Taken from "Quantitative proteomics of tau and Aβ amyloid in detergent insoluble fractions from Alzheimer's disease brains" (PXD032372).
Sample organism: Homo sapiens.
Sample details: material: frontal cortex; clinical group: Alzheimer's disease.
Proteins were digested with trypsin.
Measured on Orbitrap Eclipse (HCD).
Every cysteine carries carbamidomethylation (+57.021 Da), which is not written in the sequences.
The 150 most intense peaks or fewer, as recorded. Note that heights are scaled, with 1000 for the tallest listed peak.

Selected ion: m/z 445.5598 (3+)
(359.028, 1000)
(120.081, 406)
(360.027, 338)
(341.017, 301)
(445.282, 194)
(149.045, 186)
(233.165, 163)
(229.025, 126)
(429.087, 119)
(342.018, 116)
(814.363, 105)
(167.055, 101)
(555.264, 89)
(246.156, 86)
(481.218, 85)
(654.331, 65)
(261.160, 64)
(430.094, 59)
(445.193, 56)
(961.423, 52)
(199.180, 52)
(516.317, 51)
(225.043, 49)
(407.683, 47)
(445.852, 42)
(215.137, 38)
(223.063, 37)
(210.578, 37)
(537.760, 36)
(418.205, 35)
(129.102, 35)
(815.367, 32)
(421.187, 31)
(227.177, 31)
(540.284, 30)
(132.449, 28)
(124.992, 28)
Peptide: FLLFCVHGDAR
Assignment confidence: firm
Close rivals: nothing close
Modifications: only the fixed ones
Molecular formula: C61H91N17O15S
Monoisotopic mass: 1333.6601 Da
Precursor mass error: -1.9 ppm
Cleavages seen: 7 of 10
Protein match: Serine/threonine-protein kinase MARK1 (MARK1, Q9P0L2)
Residues: 738-748
Species: Homo sapiens
Residues the ladder does not order: F1-L2, G8-D9, A10-R11
Peak identities:
120.081 immonium F
233.165 a2
814.363 y7
555.264 y5
246.156 y2
481.218 y8^2+
654.331 y6
261.160 b2
961.423 y8
407.683 y7^2+
537.760 y9^2+
418.205 y4
815.367 y7 iso1
421.187 internal-LFC